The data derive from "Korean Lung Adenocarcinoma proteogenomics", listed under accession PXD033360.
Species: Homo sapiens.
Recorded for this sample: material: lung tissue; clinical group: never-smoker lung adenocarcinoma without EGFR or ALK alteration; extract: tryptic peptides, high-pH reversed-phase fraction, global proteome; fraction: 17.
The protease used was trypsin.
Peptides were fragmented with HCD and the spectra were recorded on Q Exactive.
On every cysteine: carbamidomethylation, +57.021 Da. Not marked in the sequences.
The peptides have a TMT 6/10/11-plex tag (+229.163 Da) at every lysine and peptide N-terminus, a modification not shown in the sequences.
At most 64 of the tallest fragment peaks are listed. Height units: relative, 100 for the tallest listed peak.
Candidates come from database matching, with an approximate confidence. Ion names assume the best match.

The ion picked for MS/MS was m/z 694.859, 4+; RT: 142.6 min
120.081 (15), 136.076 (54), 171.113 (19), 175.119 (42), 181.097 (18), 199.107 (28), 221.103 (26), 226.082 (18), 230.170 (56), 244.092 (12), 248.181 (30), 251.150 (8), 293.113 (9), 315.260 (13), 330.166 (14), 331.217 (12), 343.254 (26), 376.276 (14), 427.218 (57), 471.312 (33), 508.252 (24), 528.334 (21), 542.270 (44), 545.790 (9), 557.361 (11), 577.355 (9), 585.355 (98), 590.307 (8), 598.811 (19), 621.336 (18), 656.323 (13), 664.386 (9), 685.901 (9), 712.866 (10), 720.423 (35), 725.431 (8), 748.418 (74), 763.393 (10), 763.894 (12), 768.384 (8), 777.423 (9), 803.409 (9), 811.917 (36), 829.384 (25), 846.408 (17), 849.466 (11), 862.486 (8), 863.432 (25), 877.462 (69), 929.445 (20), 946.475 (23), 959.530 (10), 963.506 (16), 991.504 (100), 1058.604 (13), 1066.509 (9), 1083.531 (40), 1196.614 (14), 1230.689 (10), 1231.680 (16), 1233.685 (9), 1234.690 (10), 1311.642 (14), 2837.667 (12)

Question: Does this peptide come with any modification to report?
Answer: Yes. Present: oxidation on M15.

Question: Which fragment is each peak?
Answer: y1 at 175.119, y4 at 508.252, y5 at 621.336, y7 at 863.432, b1 at 343.254, b2 at 471.312, b3 at 528.334, b4 at 585.355, b5 at 748.418, b6 at 877.462, b7 at 991.504, y7-NH3 at 846.408, y8-CH4SO at 946.475, y9-CH4SO at 1083.531, y10-CH4SO at 1196.614, y11-CH4SO at 1311.642, a1 at 315.260, a4 at 557.361, a5 at 720.423, a6 at 849.466, a7 at 963.506, internal IG at 171.113, internal PT-H2O at 181.097, internal PT at 199.107, internal EN-H2O at 226.082, internal EN at 244.092, internal IH at 251.150, internal YE at 293.113, internal TID at 330.166, internal PTID at 427.218, F immonium at 120.081, Y immonium at 136.076, cleaved tag at 230.170

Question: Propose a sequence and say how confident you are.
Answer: IQGGYENVPTIDIHM[Oxidation]NQIGFER
Certainty: fairly confident, 90%
Competing matches: none
Another precursor seems to contribute: TVFSPTLPAAR, 2+, precursor 694.91. Ions: b3 at 577.355, b4 at 664.386, y7 at 725.431, b6 at 862.486, y9 at 959.530, y10 at 1058.604